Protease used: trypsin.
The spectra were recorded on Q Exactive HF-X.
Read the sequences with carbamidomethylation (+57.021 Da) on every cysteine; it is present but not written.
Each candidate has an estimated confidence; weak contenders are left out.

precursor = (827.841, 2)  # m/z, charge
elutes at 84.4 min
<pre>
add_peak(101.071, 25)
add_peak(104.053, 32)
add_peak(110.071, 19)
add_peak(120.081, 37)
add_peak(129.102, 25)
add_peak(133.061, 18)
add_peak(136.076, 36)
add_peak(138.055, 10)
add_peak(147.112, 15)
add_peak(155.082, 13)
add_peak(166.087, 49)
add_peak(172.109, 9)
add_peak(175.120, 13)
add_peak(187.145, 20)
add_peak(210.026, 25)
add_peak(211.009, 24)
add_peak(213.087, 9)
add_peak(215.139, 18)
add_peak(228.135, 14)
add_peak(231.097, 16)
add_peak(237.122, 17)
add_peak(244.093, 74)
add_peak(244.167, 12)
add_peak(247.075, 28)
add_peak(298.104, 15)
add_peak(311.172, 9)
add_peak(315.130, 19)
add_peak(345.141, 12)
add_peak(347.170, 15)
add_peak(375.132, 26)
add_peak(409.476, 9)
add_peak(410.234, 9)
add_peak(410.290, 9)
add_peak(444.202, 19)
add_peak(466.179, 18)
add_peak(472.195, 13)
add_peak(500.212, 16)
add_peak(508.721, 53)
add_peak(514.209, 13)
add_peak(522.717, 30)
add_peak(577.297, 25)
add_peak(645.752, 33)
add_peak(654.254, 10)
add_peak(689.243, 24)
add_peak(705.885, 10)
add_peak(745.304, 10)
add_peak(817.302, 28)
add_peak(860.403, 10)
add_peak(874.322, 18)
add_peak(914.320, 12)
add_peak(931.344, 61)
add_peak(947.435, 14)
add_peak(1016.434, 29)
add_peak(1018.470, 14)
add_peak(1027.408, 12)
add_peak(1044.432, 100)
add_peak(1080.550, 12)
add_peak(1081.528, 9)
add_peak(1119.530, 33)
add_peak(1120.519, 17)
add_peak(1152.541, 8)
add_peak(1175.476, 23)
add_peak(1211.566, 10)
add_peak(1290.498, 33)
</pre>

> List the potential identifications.
YGNHGCQGGLMDQAF (almost certain)

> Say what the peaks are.
166.087 (y1+); 237.122 (y2+); 472.195 (b4+); 689.243 (b6+); 817.302 (b7+); 874.322 (b8+); 931.344 (b9+); 466.179 (b9++); 1044.432 (b10+); 522.717 (b10++); 1175.476 (b11+); 1290.498 (b12+); 645.752 (b12++); 745.304 (b14++); 347.170 (y3-H2O+); 914.320 (b9-NH3+); 1027.408 (b10-NH3+); 514.209 (b10-NH3++); 444.202 (a4+); 1016.434 (a10+); 228.135 (GGL internal); 244.093 (DQ internal); 247.075 (MD internal); 315.130 (DQA internal); 375.132 (MDQ internal); 101.071 (imm Q); 104.053 (imm M); 110.071 (imm H); 120.081 (imm F); 136.076 (imm Y)

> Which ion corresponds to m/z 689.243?
Peak at m/z 689.243, assigned b6+: the first 6 residues (YGNHGC), charge 1+.